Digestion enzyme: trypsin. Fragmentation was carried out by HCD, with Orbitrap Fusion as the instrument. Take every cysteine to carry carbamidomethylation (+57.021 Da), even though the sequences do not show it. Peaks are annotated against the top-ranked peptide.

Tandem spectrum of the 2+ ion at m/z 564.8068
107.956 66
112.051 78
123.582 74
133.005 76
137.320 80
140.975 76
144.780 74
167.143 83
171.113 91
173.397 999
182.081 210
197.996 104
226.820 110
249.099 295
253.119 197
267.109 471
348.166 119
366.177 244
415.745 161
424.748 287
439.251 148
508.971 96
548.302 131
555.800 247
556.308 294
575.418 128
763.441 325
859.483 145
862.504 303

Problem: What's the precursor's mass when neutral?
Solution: The calculation (m/z − 1.00728) × 2 returns 1127.599 Da.

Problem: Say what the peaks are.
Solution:
171.113 → int(VA)
182.081 → y1
249.099 → b2-18
253.119 → y2
267.109 → b2
348.166 → b3-18
366.177 → b3
555.800 → p-18(2+)
763.441 → y7
862.504 → y8

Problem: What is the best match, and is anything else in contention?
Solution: {"EHVSKPVVAY": "high"}

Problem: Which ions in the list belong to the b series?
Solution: b2 and b3.

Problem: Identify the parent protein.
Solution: Succinate--CoA ligase [ADP-forming] subunit alpha (sucD, A0A0D8FSZ0), residues 227 to 236.

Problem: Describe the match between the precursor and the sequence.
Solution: We calculate m/z 564.8060, so the error is +1.4 ppm.